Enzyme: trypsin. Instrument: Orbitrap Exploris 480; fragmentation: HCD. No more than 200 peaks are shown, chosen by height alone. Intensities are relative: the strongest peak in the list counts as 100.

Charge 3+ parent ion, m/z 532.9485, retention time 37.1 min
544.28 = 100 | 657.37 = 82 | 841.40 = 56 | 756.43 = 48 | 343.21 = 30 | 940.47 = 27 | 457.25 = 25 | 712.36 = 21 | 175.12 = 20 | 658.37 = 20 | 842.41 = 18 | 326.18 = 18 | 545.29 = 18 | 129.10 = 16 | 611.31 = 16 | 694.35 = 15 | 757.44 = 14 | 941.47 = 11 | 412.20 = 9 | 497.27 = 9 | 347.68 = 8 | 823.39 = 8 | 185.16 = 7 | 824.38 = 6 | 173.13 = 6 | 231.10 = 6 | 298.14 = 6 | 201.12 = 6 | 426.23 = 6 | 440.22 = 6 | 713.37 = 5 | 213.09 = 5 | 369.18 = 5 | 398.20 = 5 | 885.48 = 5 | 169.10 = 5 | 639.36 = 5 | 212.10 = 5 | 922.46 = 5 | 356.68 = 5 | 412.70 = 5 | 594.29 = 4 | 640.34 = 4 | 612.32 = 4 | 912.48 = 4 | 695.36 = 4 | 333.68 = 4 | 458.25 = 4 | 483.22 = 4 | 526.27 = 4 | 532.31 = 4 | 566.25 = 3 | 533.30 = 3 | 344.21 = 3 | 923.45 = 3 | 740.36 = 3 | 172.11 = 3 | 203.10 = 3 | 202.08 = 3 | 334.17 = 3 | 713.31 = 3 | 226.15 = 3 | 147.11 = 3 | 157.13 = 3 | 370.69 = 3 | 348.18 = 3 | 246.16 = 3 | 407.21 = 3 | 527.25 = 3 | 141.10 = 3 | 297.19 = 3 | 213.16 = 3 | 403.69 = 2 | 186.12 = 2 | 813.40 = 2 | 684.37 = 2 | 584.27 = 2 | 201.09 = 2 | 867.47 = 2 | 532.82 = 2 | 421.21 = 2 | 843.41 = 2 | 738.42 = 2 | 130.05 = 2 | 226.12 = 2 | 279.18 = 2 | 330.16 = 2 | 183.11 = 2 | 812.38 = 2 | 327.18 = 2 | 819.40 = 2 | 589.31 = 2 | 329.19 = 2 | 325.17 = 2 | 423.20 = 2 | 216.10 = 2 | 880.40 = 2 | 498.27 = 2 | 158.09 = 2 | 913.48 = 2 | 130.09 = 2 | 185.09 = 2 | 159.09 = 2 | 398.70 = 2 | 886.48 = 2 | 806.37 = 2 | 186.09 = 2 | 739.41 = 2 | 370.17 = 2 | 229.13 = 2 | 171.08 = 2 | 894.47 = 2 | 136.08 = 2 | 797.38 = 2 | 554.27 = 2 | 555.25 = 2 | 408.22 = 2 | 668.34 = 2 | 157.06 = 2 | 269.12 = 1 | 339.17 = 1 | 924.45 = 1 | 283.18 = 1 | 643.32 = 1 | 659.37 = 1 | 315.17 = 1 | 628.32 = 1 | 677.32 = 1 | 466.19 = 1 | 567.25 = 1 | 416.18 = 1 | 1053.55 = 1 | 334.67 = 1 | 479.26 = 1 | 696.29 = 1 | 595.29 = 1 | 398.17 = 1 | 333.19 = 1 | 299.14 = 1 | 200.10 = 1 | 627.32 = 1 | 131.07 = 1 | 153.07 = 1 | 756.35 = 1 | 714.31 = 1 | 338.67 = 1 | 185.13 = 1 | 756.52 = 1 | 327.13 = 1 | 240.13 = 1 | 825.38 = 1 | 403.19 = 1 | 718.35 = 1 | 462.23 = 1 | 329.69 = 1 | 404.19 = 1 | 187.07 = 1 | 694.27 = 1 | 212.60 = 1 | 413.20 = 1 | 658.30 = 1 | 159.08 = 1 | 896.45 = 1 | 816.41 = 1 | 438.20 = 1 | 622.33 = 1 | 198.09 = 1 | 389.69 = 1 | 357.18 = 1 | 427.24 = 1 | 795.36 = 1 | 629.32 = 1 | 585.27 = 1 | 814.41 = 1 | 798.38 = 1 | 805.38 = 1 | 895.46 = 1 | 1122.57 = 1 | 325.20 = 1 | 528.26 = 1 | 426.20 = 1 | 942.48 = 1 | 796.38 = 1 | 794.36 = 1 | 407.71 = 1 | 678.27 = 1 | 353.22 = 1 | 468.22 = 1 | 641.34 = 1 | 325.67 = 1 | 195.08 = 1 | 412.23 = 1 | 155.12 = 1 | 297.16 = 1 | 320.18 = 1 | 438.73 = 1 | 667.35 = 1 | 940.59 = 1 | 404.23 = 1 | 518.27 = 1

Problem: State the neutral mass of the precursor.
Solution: First m/z − 1.00728, then × 3: 1595.824 Da.

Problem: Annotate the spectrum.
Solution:
* 544.28 = y5
* 657.37 = y6
* 841.40 = b8
* 756.43 = y7
* 343.21 = y3
* 940.47 = b9
* 457.25 = y4
* 712.36 = b7
* 175.12 = y1
* 658.37 = y6 13C
* 842.41 = b8 13C
* 326.18 = y3-NH3
* 545.29 = y5 13C
* 611.31 = b6
* 694.35 = b7-H2O
* 757.44 = y7 13C
* 941.47 = b9 13C
* 412.20 = b8-H2O++
* 497.27 = b5
* 347.68 = b7-H2O++
* 823.39 = b8-H2O
* 185.16 = internal VL-CO
* 824.38 = b8-NH3
* 173.13 = internal LS-CO
* 231.10 = internal TE
* 298.14 = internal PAE
* 201.12 = internal LS
* 426.23 = b4
* 440.22 = y4-NH3
* 213.09 = internal TE-H2O
* 369.18 = internal PAEA
* 885.48 = y8
* 169.10 = internal PA
* 639.36 = y6-H2O
* 212.10 = internal NP
* 922.46 = b9-H2O
* 356.68 = b7++
* 412.70 = b8-NH3++
* 594.29 = b6-NH3
* 640.34 = y6-NH3
* 612.32 = b6 13C
* 912.48 = a9
* 458.25 = y4 13C
* 483.22 = internal PAEAN
* 526.27 = y5-H2O
* 344.21 = y3 13C
* 923.45 = b9-NH3
* 172.11 = y3++
* 203.10 = internal TE-CO
* 202.08 = internal SN
* 226.15 = b2
* 348.18 = b7-H2O++ 13C
* 246.16 = y2
* 527.25 = y5-NH3
* 141.10 = internal PA-CO
* 297.19 = b3
* 213.16 = internal VL
* 813.40 = a8
* 684.37 = a7
* 584.27 = internal PAEANT
* 201.09 = internal AE
* 867.47 = y8-H2O
* 421.21 = b8++
* 843.41 = b8 13C2
* 738.42 = y7-H2O
* 279.18 = b3-H2O
* 330.16 = internal TEV
* 183.11 = internal LS-H2O
* 327.18 = y3-NH3 13C
* 329.19 = y6++
* 216.10 = internal NT
* 498.27 = b5 13C
* 158.09 = y1-NH3
* 913.48 = a9 13C
* 886.48 = y8 13C
* 186.09 = internal AN
* 739.41 = y7-NH3
* 370.17 = internal SNPA
* 229.13 = y4++
* 408.22 = b4-H2O
* 924.45 = b9-NH3 13C
* 659.37 = y6 13C2
* 315.17 = internal LSN
* 416.18 = internal EANT
* 1053.55 = b10
* 479.26 = b5-H2O
* 595.29 = b6-NH3 13C
* 299.14 = internal SNP
* 240.13 = b5-H2O++
* 825.38 = b8-NH3 13C
* 462.23 = b9-NH3++
* 329.69 = y6++ 13C
* 413.20 = b8-NH3++ 13C
* 198.09 = internal NT-H2O
* 357.18 = b7++ 13C
* 427.24 = b4 13C
* 585.27 = internal PAEANT 13C
* 814.41 = a8 13C
* 1122.57 = b11-H2O
* 325.20 = y3-H2O
* 528.26 = y5-NH3 13C
* 942.48 = b9 13C2
* 641.34 = y6-NH3 13C
* 297.16 = b6-H2O++
* 320.18 = y6-H2O++
* 518.27 = b10-H2O++

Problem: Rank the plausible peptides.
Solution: KPAEANTEVLSNPAR
Confidence: high

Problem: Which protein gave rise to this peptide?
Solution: 26S proteasome non-ATPase regulatory subunit 1 homolog (AXG93_2458s1040, A0A176VH78), residues 1003 to 1017.

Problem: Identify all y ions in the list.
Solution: y1, y2, y3, y4, y5, y6, y7 and y8.

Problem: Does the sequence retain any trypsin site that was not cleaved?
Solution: None.